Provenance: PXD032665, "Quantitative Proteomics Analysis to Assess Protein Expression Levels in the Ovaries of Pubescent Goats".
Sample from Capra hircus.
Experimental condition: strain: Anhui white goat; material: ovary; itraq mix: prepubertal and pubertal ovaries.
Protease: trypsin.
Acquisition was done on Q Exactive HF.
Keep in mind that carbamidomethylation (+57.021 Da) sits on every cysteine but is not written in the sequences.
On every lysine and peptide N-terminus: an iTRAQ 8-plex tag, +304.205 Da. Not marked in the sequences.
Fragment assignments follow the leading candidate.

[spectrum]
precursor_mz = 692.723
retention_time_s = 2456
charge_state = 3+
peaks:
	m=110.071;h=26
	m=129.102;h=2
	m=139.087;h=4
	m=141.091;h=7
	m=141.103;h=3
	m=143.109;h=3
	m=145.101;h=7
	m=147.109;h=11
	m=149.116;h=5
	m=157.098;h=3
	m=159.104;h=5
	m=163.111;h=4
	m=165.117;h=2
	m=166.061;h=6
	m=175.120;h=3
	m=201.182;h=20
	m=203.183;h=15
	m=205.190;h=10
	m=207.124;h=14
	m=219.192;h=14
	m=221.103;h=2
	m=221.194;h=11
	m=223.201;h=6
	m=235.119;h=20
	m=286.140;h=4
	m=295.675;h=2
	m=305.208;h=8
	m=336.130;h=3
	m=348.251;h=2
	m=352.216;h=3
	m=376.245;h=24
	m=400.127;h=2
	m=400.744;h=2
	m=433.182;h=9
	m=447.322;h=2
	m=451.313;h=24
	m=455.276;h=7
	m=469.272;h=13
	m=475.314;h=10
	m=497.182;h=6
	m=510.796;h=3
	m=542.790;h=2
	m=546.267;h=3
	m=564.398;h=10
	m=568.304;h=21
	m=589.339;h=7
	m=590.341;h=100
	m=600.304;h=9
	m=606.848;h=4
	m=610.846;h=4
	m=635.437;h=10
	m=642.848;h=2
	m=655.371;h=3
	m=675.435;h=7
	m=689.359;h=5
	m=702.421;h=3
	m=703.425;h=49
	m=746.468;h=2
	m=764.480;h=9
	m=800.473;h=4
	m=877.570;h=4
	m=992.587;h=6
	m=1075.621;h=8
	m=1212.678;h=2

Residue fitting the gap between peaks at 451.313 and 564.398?
Spacing 113.085 -> leucine or isoleucine (L/I), residue mass 113.084.

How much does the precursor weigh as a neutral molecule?
The expression (m/z − 1.00728) × 3 evaluates to 2075.147 Da.

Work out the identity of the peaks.
451.31: y1
564.40: y2
635.44: y3
764.48: y4
877.57: y5
992.59: y6
376.25: b1
475.31: b2
590.34: b3
703.43: b4
800.47: b5
469.27: b6++
542.79: b7++
600.30: b8++
746.47: y4-H2O
1075.62: y7-CH4SO
1212.68: y8-CH4SO
348.25: a1
447.32: a2
675.44: a4
207.12: internal PH-CO
235.12: internal PH
400.13: internal HM[Oxidation]D
497.18: internal PHM[Oxidation]D
110.07: immonium H
305.21: intact tag

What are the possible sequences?
AVDIPHM[Oxidation]DIEALK
Estimated probability: 0.99

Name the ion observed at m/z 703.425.
m/z 703.425 = b4; the first 4 residues (AVDI), charge 1+.